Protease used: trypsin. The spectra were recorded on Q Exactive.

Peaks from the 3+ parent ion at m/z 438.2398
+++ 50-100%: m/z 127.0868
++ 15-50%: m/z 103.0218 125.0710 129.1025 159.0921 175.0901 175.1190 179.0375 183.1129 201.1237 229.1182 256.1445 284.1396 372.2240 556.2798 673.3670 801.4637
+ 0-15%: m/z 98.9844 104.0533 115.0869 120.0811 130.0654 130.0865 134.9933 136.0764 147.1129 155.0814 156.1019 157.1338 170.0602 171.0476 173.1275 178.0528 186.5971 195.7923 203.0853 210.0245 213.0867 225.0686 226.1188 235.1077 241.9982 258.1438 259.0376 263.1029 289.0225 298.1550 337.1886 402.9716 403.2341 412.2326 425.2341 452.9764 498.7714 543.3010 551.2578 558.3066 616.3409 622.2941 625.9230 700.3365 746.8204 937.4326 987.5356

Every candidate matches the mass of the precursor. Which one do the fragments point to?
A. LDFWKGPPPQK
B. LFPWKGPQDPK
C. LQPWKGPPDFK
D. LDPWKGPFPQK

Selected: D, LDPWKGPFPQK.

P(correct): 0.99
Assigned peaks: immonium F at 120.0811 | y1-H2O at 129.1025 | y1-NH3 at 130.0865 | y1 at 147.1129 | immonium W at 159.0921 | a2 at 201.1237 | b2 at 229.1182 | y2-NH3 at 258.1438 | y6²⁺ at 337.1886 | y3 at 372.2240 | internal PWK at 412.2326 | y5 at 616.3409 | y6 at 673.3670 | y7 at 801.4637 | y8 at 987.5356